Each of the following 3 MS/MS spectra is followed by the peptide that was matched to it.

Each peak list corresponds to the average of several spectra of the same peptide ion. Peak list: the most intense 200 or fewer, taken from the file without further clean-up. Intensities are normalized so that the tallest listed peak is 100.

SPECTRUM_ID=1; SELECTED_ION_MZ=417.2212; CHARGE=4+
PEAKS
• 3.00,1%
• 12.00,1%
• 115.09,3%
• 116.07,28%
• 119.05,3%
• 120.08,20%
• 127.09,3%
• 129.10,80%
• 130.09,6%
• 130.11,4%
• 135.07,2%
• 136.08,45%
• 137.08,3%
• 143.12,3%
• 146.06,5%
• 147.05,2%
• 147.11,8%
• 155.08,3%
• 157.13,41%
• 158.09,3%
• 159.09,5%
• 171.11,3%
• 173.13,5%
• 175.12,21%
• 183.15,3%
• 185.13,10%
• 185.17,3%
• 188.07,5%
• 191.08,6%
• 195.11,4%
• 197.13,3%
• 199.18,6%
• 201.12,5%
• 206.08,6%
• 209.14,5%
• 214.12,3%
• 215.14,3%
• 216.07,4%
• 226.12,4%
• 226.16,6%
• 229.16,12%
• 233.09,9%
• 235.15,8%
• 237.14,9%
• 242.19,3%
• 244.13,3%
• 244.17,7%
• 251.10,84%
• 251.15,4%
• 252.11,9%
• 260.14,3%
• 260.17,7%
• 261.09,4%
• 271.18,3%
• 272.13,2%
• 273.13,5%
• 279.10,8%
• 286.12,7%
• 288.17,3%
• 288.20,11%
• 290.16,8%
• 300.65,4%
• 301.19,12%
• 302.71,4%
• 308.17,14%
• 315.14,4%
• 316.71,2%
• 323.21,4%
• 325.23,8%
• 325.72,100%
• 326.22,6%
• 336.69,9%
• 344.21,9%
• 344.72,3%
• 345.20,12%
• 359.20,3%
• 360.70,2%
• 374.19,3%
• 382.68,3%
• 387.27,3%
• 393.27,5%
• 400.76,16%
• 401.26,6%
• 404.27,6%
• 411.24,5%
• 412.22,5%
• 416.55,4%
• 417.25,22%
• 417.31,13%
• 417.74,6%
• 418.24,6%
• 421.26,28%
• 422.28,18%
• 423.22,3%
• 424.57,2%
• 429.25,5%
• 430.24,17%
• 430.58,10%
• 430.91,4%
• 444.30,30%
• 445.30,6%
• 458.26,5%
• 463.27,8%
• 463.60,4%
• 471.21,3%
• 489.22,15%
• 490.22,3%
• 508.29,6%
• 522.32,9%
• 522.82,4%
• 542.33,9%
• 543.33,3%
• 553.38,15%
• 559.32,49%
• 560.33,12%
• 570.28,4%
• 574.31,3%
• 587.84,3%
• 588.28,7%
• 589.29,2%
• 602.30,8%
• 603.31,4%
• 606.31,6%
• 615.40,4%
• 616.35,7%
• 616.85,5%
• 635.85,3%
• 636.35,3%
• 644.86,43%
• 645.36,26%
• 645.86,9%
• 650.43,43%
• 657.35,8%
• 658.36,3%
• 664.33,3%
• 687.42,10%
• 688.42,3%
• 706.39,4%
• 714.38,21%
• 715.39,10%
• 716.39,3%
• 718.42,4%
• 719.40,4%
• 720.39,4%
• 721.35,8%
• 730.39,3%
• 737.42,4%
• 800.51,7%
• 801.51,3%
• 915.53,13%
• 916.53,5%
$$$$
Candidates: {"DYVGGMKDLKDGVIR": "99%"}
Explained intensity: 37%
Peak annotations:
136.08	Y immonium
137.08	Y immonium iso1
158.09	y1-NH3
175.12	y1
214.12	int VGG
251.10	a2
252.11	a2 iso1
261.09	b2-H2O
271.18	y2-NH3
272.13	int DGV
279.10	b2
288.20	y2
344.21	y6^2+
344.72	y6^2+ iso1
374.19	int GGMK
387.27	y3
400.76	y7^2+
401.26	y7^2+ iso1
411.24	y11^3+
430.24	y12^3+
430.58	y12^3+ iso1
430.91	y12^3+ iso2
444.30	y4
445.30	y4 iso1
463.27	y13^3+
463.60	y13^3+ iso1
522.32	y9^2+
522.82	y9^2+ iso1
559.32	y5
560.33	y5 iso1
587.84	y10^2+
616.35	y11^2+
616.85	y11^2+ iso1
635.85	y12-H2O^2+
636.35	y12-NH3^2+
644.86	y12^2+
645.36	y12^2+ iso1
645.86	y12^2+ iso2
687.42	y6
688.42	y6 iso1
800.51	y7
801.51	y7 iso1
915.53	y8
916.53	y8 iso1

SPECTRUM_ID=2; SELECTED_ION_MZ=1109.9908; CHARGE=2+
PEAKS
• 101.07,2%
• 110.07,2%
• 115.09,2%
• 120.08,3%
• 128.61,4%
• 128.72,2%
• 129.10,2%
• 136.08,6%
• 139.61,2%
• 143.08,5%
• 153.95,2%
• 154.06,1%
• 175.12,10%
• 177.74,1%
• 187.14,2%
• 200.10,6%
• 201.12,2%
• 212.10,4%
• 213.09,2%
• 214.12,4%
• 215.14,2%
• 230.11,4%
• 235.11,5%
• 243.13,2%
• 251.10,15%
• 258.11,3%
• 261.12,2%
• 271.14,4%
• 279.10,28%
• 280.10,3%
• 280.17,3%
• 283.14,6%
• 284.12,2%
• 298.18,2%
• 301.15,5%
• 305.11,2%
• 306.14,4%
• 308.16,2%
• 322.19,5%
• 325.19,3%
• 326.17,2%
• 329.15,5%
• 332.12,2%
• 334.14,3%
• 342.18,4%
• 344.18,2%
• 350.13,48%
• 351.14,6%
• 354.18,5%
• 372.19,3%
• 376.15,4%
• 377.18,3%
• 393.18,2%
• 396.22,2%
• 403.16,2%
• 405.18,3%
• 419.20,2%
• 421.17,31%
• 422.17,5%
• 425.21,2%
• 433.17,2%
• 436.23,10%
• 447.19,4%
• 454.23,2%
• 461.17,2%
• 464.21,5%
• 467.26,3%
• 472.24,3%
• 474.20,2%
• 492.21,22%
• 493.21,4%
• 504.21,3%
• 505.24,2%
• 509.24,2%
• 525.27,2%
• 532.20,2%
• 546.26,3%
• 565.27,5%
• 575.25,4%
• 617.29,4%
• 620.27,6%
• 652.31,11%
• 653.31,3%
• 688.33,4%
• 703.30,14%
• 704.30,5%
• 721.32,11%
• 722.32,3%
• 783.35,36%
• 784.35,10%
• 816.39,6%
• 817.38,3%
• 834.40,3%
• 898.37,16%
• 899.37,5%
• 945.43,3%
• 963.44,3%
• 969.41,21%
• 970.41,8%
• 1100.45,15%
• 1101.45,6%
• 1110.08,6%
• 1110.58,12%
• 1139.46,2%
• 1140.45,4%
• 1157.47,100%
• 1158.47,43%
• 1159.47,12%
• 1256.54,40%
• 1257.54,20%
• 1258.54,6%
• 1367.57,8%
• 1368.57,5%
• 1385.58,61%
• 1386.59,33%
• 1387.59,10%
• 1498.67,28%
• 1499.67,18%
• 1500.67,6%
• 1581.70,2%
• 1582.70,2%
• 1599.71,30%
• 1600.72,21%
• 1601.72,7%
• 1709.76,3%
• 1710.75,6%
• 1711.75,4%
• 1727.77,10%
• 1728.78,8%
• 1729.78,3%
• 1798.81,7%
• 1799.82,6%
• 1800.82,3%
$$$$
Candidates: {"DYAAAQTIEVGMADMSENFR": "99%"}
Explained intensity: 89%
Peak annotations:
101.07	Q immonium
115.09	int AA-CO
120.08	F immonium
136.08	Y immonium
143.08	int AA
175.12	y1
187.14	int TI-CO
200.10	int AQ
212.10	int QT-H2O
214.12	int AAA
215.14	int TI
230.11	int QT
235.11	int YA
243.13	int IE
251.10	a2
271.14	int AAQ
279.10	b2
280.10	b2 iso1
283.14	int AQT-H2O
301.15	int AQT
306.14	int YAA
322.19	y2
326.17	int TIE-H2O
332.12	b3-H2O
342.18	int AAAQ
344.18	int TIE
350.13	b3
351.14	b3 iso1
372.19	int AAQT
377.18	int YAAA
393.18	a4
403.16	b4-H2O
419.20	y3-NH3
421.17	b4
422.17	b4 iso1
436.23	y3
464.21	a5
472.24	int QTIE
474.20	b5-H2O
492.21	b5
493.21	b5 iso1
565.27	y4
620.27	b6
652.31	y5
653.31	y5 iso1
703.30	b7-H2O
704.30	b7-H2O iso1
721.32	b7
722.32	b7 iso1
783.35	y6
784.35	y6 iso1
816.39	b8-H2O
817.38	b8-H2O iso1
834.40	b8
898.37	y7
899.37	y7 iso1
945.43	b9-H2O
963.44	b9
969.41	y8
970.41	y8 iso1
1100.45	y9
1101.45	y9 iso1
1139.46	y10-H2O
1140.45	y10-NH3
1157.47	y10
1158.47	y10 iso1
1159.47	y10 iso2
1256.54	y11
1257.54	y11 iso1
1258.54	y11 iso2
1367.57	y12-H2O
1368.57	y12-H2O iso1
1385.58	y12
1386.59	y12 iso1
1387.59	y12 iso2
1498.67	y13
1499.67	y13 iso1
1500.67	y13 iso2
1581.70	y14-H2O
1582.70	y14-H2O iso1
1599.71	y14
1600.72	y14 iso1
1601.72	y14 iso2
1709.76	y15-H2O
1710.75	y15-NH3
1711.75	y15-NH3 iso1
1727.77	y15
1728.78	y15 iso1
1729.78	y15 iso2
1798.81	y16
1799.82	y16 iso1
1800.82	y16 iso2

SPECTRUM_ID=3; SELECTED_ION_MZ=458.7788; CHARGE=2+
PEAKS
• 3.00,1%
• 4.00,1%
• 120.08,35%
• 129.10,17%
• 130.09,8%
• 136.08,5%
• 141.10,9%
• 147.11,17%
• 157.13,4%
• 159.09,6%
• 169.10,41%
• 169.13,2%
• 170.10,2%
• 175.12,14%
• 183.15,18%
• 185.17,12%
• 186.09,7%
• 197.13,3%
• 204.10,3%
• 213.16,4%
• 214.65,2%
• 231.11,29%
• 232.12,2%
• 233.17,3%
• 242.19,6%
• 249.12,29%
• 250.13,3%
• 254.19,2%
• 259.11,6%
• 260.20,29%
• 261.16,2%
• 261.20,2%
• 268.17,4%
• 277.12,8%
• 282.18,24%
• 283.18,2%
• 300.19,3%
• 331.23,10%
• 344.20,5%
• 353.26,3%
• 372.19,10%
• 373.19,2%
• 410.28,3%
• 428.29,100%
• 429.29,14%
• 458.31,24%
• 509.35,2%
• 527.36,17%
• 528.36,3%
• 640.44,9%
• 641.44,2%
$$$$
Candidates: {"EFLVPALK": "99%"}
Explained intensity: 78%
Peak annotations:
120.08	F immonium
129.10	y1-H2O
130.09	y1-NH3
141.10	int PA-CO
147.11	y1
169.10	int PA
169.13	int VP-CO
170.10	int PA iso1
185.17	int LV-CO
197.13	int VP
213.16	int LV
214.65	y4^2+
233.17	int FL-CO
242.19	y2-H2O
249.12	a2
250.13	a2 iso1
259.11	b2-H2O
260.20	y2
261.16	int FL
261.20	y2 iso1
268.17	int VPA
277.12	b2
282.18	int PAL
283.18	int PAL iso1
331.23	y3
372.19	b3-H2O
373.19	b3-H2O iso1
410.28	y4-H2O
428.29	y4
429.29	y4 iso1
527.36	y5
528.36	y5 iso1
640.44	y6
641.44	y6 iso1

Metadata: The sample is from Escherichia coli. Dissociation method: HCD.